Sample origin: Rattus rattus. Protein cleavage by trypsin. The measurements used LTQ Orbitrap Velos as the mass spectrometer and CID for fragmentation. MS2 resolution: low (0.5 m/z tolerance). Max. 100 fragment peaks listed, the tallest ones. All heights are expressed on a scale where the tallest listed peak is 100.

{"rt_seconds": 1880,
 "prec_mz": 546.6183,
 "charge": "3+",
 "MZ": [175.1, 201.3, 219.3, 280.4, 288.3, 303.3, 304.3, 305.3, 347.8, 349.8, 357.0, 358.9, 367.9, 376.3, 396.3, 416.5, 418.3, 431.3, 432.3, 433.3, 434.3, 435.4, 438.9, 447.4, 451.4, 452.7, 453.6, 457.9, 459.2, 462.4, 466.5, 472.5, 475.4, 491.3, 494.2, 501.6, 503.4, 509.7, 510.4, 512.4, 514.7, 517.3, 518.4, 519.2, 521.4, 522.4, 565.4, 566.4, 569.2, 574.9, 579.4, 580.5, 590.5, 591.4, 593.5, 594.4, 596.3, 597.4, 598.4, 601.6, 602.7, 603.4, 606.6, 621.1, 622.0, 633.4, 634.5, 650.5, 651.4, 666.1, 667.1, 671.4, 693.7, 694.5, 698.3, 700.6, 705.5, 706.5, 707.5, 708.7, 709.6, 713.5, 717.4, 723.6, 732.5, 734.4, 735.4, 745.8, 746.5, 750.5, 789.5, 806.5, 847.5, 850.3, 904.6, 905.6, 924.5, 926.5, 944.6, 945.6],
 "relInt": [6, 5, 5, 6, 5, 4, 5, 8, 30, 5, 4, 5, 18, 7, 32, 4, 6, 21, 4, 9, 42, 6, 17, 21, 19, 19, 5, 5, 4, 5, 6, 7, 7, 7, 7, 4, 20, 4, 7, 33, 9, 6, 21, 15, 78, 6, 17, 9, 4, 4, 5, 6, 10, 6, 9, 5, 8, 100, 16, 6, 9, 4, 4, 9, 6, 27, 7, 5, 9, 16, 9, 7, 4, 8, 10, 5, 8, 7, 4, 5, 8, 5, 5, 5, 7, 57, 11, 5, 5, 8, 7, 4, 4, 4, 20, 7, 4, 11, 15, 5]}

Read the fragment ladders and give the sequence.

Given a precursor m/z of 546.6183 and a charge of 3+, the neutral mass equals 1636.833 Da.

The y-ion series, read from the C-terminus, with a start of 19.018 (water plus a proton):
y1 175.1: +156.1 = R
y2 303.3: +128.2 = Q
y3 431.3: +128.0 = Q
y5 633.4: +202.1 = possibly A + M, or D + S, or T + T
y6 734.4: +101.0 = T
y7 847.5: +113.1 = L/I
y8 944.6: +97.1 = P
Subtracting the last y ion from MH+: 693.2 = a gap that this step does not resolve

Take a proton (1.007) as the start and read the b series from the N-terminus:
b1 434.3: +433.3 = E with the terminal +304.21
b2 597.4: +163.1 = Y
b3 694.5: +97.1 = P
b5 904.6: +210.1 = possibly L/I + P

The steps fix (itraq8)-EYPPLT(202.1 Da)QQR, where a mass stands for residues that they leave open. L is written for L/I.

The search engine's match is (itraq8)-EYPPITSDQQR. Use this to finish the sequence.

Gap 202.1 -> SD (202.059)
Total: 1636.836 Da calculated, 1636.833 Da from the precursor.

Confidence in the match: 0.99
Peaks accounted for: 175.1: y1, 303.3: y2, 431.3: y3, 633.4: y5, 734.4: y6, 367.9: y6^2, 847.5: y7, 944.6: y8, 521.4: y9^2, 434.3: b1, 597.4: b2, 694.5: b3, 347.8: b3^2, 396.3: b4^2, 904.6: b5, 452.7: b5^2, 503.4: b6^2, 926.5: y8-18, 512.4: y9-18^2, 579.4: b2-18, 432.3: y3 isotope, 435.4: b1 isotope, 598.4: b2 isotope, 634.5: y5 isotope, 735.4: y6 isotope, 905.6: b5 isotope, 945.6: y8 isotope